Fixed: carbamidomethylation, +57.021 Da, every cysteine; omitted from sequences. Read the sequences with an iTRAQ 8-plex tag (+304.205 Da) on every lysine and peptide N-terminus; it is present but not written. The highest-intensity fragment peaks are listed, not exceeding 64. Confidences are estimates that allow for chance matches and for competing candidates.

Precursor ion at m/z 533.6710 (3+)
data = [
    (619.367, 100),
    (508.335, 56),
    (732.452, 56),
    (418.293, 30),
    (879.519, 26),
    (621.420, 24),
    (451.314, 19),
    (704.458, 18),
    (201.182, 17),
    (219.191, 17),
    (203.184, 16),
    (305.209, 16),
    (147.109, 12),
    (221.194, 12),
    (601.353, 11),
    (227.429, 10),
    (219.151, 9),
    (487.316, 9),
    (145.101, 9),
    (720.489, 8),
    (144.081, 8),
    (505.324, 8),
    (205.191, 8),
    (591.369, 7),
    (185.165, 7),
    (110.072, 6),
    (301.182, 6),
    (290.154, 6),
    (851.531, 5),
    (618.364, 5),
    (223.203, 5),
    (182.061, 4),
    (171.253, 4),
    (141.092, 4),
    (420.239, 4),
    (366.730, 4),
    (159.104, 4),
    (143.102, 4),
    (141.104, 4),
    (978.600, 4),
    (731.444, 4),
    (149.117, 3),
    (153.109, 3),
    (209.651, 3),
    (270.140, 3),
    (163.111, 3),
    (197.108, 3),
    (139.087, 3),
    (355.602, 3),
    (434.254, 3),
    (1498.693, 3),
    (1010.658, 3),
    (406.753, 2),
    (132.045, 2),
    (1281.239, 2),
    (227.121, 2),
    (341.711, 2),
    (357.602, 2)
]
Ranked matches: {"LSNIFVIGK": 0.99}
Mods: only the fixed ones
Elemental formula: C61[13C]14H127N17[15N]2O18
Calculated monoisotopic mass: 1598.0017 Da
Mass error: -6.6 ppm
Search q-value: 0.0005
Order taken from the database: none
Fragment annotation:
* 305.209 = intact tag
* 418.293 = b1
* 451.314 = y1
* 487.316 = b2-H2O
* 505.324 = b2
* 508.335 = y2
* 601.353 = b3-H2O
* 619.367 = b3
* 621.420 = y3
* 704.458 = a4
* 720.489 = y4
* 732.452 = b4
* 879.519 = b5

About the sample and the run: The specimen is from Capra hircus. Conditions of this sample: strain: Anhui white goat; material: ovary; itraq mix: prepubertal and pubertal ovaries. The sample was digested using trypsin. Note that the instrument was Q Exactive HF.